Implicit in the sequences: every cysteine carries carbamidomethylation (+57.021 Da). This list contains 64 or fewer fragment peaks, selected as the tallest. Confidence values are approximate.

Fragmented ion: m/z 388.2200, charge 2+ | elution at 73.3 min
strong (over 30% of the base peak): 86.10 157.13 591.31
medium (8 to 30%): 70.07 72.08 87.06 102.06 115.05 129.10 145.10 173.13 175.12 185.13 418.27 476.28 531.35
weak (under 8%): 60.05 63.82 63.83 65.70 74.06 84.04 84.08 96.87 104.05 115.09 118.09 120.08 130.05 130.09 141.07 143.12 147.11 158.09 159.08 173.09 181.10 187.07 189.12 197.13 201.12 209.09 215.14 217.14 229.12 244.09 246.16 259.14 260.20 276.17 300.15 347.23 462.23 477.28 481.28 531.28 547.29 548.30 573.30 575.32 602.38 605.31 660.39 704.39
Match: ALDSLTR
Chance of being right: 95%
Modifications: none
Chemical formula: C32H58N10O12
Mass error: +2.4 ppm
Bonds covered: 5 of 6
Neutral mass: 774.425 Da
Order taken from the database: S4-L5
Fragment assignments: S immonium at 60.05 | T immonium at 74.06 | L/I immonium at 86.10 | a2 at 157.13 | y1-NH3 at 158.09 | internal-SL-CO at 173.13 | y1 at 175.12 | b2 at 185.13 | internal-LT-H2O at 197.13 | internal-SL at 201.12 | internal-LT at 215.14 | internal-LD at 229.12 | y2-NH3 at 259.14 | y2 at 276.17 | b3 at 300.15 | y4 at 476.28 | y5-H2O at 573.30 | y5 at 591.31 | y6 at 704.39

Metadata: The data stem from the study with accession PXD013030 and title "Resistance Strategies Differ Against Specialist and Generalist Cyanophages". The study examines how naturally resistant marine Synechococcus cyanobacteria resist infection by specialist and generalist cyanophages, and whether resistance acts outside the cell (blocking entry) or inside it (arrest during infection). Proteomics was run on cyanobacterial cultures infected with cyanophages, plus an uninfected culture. Sample details: organism: Synechococcus; treatment: cyanophage infection. Protein cleavage by trypsin. Instrument: Q Exactive (fragmentation by HCD).